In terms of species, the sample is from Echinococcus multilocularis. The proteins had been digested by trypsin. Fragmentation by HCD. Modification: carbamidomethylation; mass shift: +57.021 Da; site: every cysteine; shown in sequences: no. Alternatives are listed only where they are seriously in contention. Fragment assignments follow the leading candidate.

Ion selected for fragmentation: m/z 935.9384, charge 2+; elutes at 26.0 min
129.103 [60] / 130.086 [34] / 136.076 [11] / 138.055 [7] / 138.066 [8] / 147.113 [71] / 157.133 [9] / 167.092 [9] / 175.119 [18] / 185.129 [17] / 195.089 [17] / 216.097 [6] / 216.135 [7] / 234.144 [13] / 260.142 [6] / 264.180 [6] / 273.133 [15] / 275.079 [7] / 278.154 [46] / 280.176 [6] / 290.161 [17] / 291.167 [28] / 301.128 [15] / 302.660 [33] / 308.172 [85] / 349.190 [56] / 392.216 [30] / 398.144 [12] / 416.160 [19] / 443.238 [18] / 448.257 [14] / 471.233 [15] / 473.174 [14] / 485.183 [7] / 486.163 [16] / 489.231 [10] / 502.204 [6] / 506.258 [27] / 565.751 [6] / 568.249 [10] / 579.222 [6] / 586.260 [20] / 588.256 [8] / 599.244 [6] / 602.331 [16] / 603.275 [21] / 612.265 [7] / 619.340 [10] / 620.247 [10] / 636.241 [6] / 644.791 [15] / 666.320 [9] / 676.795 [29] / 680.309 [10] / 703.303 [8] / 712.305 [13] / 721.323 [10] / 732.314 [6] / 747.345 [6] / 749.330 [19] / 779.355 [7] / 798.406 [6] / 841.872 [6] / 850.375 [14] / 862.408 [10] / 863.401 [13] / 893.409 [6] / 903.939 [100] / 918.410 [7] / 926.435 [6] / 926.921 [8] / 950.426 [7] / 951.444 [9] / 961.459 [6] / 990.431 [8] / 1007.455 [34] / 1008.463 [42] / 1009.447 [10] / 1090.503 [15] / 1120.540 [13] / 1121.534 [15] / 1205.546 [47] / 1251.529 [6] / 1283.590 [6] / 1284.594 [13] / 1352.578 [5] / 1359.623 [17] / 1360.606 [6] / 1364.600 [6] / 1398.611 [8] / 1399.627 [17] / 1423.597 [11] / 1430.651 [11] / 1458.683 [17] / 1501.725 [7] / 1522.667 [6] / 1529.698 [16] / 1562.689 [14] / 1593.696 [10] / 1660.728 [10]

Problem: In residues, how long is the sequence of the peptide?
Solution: The peptide has 16 residues.

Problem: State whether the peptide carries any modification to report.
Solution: Yes, namely oxidation on M11.

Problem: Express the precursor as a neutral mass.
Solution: By the relation M = (m/z − 1.00728) × 2, M is 1869.862 Da.

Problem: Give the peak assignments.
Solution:
147.113,y1
278.154,y2
349.190,y3
448.257,y4
666.320,y6
779.355,y13 2+
185.129,b2
798.406,b7
961.459,b8
1090.503,b9
1205.546,b10
603.275,b10 2+
1352.578,b11
676.795,b11 2+
1423.597,b12
712.305,b12 2+
1522.667,b13
1593.696,b14
129.103,y1-H2O
130.086,y1-NH3
260.142,y2-H2O
602.331,y6-CH4SO
1359.623,b12-CH4SO
703.303,b12-H2O 2+
1458.683,b13-CH4SO
157.133,a2
903.939,prec-CH4SO 2+
926.921,prec-H2O 2+
136.076,Imm-Y

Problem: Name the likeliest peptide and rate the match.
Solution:
1. LAEQAERYEDM[Oxidation]AVAMK (confidence 98%)

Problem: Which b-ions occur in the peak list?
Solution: b2, b7, b8, b9, b10, b11, b12, b13 and b14.